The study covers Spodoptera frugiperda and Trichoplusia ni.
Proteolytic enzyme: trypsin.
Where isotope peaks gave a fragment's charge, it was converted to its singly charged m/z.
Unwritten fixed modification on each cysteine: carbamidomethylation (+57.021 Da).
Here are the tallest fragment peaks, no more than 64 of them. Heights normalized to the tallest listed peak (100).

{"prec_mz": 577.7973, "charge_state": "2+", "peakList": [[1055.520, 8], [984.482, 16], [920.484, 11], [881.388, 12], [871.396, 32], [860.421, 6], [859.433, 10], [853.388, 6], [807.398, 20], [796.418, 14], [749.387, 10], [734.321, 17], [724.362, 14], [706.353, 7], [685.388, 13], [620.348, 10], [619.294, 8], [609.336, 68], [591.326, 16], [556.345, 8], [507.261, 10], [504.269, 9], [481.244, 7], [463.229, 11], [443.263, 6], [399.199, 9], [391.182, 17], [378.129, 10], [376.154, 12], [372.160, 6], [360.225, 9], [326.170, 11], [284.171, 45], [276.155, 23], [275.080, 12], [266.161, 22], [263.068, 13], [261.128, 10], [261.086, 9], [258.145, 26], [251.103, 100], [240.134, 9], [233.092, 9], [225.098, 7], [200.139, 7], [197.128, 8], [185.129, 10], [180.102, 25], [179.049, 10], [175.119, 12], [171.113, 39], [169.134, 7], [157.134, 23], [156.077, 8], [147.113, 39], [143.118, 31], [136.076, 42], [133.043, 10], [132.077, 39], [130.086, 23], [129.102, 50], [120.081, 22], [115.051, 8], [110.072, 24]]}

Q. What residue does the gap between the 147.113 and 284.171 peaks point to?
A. The two peaks differ by 137.058; this matches histidine (H), residue mass 137.059.

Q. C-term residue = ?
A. Lysine, written K.

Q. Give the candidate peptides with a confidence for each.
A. VAIM(ox)DPLDHK
Match confidence: firm
Other contenders: n/a

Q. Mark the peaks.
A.
  147.113 y1 +K
  284.171 y2 +H
  399.199 y3 +D
  609.336 y5 +PL
  724.362 y6 +D
  871.396 y7 +M(ox)
  984.482 y8 +I
  1055.520 y9 +A
  171.113 b2 +VA
  129.102 y1-H2O
  130.086 y1-NH3
  266.161 y2-H2O
  591.326 y5-H2O
  706.353 y6-H2O
  807.398 y7-CH4SO
  853.388 y7-H2O
  920.484 y8-CH4SO
  143.118 a2
  326.170 DPL internal
  376.154 IM(ox)D internal
  463.229 PLDH internal
  110.072 immonium H

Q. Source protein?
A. 6-pyruvoyl tetrahydrobiopterin synthase (LOC118277296, A0A2H1WJT7, Spodoptera frugiperda), residues 79 to 88.

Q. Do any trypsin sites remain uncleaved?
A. Missed sites: 0.

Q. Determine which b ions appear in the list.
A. b2.

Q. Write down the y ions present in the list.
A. y1, y2, y3, y5, y6, y7, y8 and y9.